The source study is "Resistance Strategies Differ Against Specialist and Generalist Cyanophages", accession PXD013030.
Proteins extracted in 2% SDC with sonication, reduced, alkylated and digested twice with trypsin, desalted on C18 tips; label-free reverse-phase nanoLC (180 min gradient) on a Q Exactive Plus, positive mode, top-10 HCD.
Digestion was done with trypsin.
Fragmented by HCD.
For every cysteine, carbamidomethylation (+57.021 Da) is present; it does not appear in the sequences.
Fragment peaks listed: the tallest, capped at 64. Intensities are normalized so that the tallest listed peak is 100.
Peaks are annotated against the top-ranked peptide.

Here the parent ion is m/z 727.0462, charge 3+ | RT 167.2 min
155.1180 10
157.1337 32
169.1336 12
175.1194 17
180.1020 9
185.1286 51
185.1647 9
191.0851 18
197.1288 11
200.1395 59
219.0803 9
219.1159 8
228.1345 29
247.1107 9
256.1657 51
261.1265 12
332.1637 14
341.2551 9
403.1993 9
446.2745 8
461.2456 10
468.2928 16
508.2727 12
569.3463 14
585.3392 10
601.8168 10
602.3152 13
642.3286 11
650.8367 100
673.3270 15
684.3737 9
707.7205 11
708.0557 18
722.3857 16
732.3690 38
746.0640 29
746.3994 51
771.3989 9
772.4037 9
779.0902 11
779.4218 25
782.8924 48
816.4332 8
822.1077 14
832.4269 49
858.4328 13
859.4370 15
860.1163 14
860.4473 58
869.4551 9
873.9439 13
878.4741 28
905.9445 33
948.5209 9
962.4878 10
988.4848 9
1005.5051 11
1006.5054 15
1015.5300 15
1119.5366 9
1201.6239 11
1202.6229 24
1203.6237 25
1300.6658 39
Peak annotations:
* 175.1194 = y1 +R
* 446.2745 = y4 +TGI
* 722.3857 = y6 +FE
* 878.4741 = y8 +GV
* 1015.5300 = y9 +H
* 508.2727 = y9^2
* 1203.6237 = y11 +ST
* 602.3152 = y11^2
* 1300.6658 = y12 +P
* 650.8367 = y12^2
* 732.3690 = y13^2 +Y
* 782.8924 = y14^2 +T
* 832.4269 = y15^2 +V
* 905.9445 = y16^2 +M[+15.9949]
* 962.4878 = y17^2 +L
* 185.1286 = b2 +LA
* 256.1657 = b3 +A
* 873.9439 = y16-CH4SO^2
* 642.3286 = b12-H2O^2
* 858.4328 = b16-H2O^2
* 157.1337 = a2
* 219.1159 = int(M[+15.9949]V-CO)
* 247.1107 = int(M[+15.9949]V)
* 261.1265 = int(LM[+15.9949])
* 332.1637 = int(ALM[+15.9949])
* 403.1993 = int(AALM[+15.9949])
* 461.2456 = int(LM[+15.9949]VT)
Putative IDs:
1) LAALM[+15.9949]VTYPSTHGVFETGIR - 99%
Mass error: +1.1 ppm
Intensity explained: 52%
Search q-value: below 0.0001
Measured neutral mass: 2178.117 Da
Stretches of unproven order: L1-A2, S10-T11, G13-V14, F15-E16, T17-I19